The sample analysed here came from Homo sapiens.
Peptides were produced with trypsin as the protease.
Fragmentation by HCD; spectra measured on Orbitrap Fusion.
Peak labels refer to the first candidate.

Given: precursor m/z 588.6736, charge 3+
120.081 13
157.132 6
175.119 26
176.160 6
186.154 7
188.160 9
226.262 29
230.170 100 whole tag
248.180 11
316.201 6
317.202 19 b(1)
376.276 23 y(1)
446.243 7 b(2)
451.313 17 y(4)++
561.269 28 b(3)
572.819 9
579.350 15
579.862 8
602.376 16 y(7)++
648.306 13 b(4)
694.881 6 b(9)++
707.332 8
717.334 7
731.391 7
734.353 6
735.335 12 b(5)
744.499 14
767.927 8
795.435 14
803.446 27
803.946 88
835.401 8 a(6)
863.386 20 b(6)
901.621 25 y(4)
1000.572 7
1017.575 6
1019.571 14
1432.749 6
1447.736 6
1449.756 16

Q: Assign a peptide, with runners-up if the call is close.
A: [TMT6plex]-SEN[Deamidated]SSQPAK[TMT6plex]K[TMT6plex]
Match confidence: 99%

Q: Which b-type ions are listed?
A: b1, b2, b3, b4, b5, b6 and b9.

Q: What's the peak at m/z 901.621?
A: That peak, m/z 901.621, is y(4): the last 4 residues (PAKK), charge 1+.

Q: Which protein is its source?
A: 28S rRNA (cytosine(4447)-C(5))-methyltransferase (NOP2, P46087), residues 616 to 625.